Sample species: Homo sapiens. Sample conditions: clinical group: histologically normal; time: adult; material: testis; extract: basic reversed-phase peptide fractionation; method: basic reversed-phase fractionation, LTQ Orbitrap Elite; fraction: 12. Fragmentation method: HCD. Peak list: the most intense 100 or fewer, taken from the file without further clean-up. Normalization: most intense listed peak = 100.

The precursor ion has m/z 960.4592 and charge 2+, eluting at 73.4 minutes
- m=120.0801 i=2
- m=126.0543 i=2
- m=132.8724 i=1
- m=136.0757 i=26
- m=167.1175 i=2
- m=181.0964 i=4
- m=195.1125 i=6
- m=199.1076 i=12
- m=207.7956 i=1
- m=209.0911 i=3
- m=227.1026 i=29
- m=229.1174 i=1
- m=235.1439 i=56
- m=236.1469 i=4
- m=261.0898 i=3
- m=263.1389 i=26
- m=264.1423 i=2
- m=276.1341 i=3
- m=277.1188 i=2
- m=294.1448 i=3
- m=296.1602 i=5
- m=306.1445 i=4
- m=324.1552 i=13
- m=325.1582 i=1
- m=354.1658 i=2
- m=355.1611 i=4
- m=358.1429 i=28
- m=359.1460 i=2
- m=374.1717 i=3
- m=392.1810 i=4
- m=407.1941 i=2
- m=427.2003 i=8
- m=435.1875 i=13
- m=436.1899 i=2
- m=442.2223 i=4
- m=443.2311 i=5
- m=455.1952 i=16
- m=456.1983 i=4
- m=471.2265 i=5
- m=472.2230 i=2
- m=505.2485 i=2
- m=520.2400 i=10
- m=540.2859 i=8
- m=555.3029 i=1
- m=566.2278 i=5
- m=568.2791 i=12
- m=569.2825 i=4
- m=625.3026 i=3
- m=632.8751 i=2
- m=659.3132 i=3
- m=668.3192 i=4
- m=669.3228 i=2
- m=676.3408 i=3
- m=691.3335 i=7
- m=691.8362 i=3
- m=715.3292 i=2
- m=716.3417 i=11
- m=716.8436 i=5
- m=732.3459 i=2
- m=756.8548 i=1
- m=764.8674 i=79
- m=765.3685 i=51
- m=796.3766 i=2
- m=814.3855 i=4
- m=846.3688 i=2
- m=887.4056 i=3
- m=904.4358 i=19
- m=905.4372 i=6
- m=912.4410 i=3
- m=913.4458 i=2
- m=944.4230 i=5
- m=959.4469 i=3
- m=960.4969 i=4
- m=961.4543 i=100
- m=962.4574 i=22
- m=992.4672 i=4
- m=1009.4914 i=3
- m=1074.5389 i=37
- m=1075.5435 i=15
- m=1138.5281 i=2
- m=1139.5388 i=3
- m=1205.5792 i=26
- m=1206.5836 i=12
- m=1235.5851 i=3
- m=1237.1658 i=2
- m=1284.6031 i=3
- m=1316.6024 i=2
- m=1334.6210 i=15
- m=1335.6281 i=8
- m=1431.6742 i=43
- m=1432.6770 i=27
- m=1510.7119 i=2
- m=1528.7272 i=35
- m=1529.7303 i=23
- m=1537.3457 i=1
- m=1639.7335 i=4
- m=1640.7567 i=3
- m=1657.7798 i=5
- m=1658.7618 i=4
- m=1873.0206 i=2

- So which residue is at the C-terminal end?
  That is phenylalanine (F).

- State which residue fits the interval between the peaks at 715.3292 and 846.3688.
  Gap of 131.0396 observed, consistent with residue mass 131.0405 for methionine (M).

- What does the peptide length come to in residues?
  Length: 16 residues.

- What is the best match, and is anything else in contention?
    YVEPPEMIGPMRPEQF [0.99]

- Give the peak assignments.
  120.0801 -> imm F, 136.0757 -> imm Y, 167.1175 -> int(PP-28), 195.1125 -> int(PP), 199.1076 -> int(EP-28), 209.0911 -> int(EP-18), 227.1026 -> int(EP), 229.1174 -> int(VE), 235.1439 -> a2, 236.1469 -> a2 13C, 261.0898 -> int(EM), 263.1389 -> b2, 264.1423 -> b2 13C, 276.1341 -> y2-18, 277.1188 -> y2-17, 294.1448 -> y2, 306.1445 -> int(EPP-18), 324.1552 -> int(EPP), 325.1582 -> int(EPP) 13C, 355.1611 -> int(PEQ), 358.1429 -> int(PEM), 359.1460 -> int(PEM) 13C, 374.1717 -> b3-18, 392.1810 -> b3, 442.2223 -> int(GPMR), 455.1952 -> int(PPEM), 456.1983 -> int(PPEM) 13C, 471.2265 -> b4-18, 472.2230 -> y8-18(2+), 520.2400 -> y4, 568.2791 -> b5-18, 569.2825 -> b5-18 13C, 625.3026 -> int(PPEMIG), 659.3132 -> y5-17, 676.3408 -> y5, 715.3292 -> b6, 716.3417 -> y12(2+), 716.8436 -> y12(2+) 13C, 764.8674 -> y13(2+), 765.3685 -> y13(2+) 13C, 846.3688 -> b7, 887.4056 -> y7-17, 904.4358 -> y7, 905.4372 -> y7 13C, 944.4230 -> y8-17, 1074.5389 -> y9, 1075.5435 -> y9 13C, 1205.5792 -> y10, 1206.5836 -> y10 13C, 1316.6024 -> y11-18, 1334.6210 -> y11, 1335.6281 -> y11 13C, 1431.6742 -> y12, 1432.6770 -> y12 13C, 1510.7119 -> y13-18, 1528.7272 -> y13, 1529.7303 -> y13 13C, 1640.7567 -> y14-17, 1657.7798 -> y14

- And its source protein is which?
  G antigen 13 (GAGE13, Q4V321), residues 17 to 32; number of other genes with the same peptide: 3.

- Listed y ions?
  y2, y4, y5, y7, y9, y10, y11, y12, y13 and y14.

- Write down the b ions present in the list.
  b2, b3, b6 and b7.